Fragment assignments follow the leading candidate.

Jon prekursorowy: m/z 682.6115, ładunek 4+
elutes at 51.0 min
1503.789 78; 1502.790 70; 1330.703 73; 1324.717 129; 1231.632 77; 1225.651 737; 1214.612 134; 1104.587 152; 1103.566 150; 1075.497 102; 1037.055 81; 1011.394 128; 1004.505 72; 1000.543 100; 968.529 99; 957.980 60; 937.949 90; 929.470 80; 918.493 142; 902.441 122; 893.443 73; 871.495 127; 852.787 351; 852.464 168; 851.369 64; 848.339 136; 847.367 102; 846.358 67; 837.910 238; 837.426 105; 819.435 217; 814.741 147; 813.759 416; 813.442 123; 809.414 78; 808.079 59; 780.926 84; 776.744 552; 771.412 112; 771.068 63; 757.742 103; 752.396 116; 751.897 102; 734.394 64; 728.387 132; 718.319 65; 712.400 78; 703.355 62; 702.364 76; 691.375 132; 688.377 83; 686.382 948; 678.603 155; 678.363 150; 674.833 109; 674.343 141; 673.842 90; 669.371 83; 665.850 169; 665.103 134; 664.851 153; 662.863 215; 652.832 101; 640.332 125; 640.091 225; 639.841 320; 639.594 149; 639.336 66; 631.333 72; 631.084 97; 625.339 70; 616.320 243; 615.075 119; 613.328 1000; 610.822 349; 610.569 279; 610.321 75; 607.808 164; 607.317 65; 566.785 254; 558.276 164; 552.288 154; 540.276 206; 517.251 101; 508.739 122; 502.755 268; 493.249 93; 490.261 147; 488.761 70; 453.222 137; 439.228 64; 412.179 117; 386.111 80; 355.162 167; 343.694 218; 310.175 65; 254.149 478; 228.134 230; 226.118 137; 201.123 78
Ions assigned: {"613.328": "y11++", "686.382": "y6+", "1225.651": "y11+", "776.744": "y21+++", "254.149": "b3-H2O+", "639.841": "y23++++ M+1", "640.091": "y23++++ M+2", "343.694": "y6++", "819.435": "y22+++", "662.863": "y12++", "540.276": "int PQEGK", "852.464": "y23+++", "355.162": "int PQE", "664.851": "y24++++", "678.363": "p-NH3++++", "639.594": "y23++++", "490.261": "y4+", "918.493": "y16++", "665.103": "y24++++ M+1", "691.375": "y18+++", "1324.717": "y12+", "871.495": "y8+", "752.396": "b14++ M+1", "757.742": "y20+++", "751.897": "b14++", "652.832": "b12++", "1000.543": "y9+", "780.926": "y14++", "1503.789": "b14+ M+1", "712.400": "y13++", "702.364": "b13++", "1502.790": "b14+", "439.228": "b5-H2O+"}
Sequence: ATVQGAQHVFQHVVPQEGKPVTNQK (99%)
Modifications: none
Molecular formula: C120H191N37O36
Calculated mass: 2726.4252 Da
Mass error: -3.1 ppm
Intensity explained: 47%
Backbone bonds with an ion: 15 of 24
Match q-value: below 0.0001
Order not shown by the fragments: A6-Q7, H8-V9, F10-Q11, P15-Q16, G18-K19, P20-V21, T22-K25

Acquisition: The origin of the sample is Cricetulus griseus. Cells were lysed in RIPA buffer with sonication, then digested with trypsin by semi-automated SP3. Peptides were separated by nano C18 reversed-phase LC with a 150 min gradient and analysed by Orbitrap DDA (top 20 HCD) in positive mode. The sample: strain: CHO-K1 (monoclonal antibody producing); material: cells; medium: SFM-II; treatment: 37 °C (no shift). enzyme=trypsin. Acquired on Orbitrap Eclipse with HCD.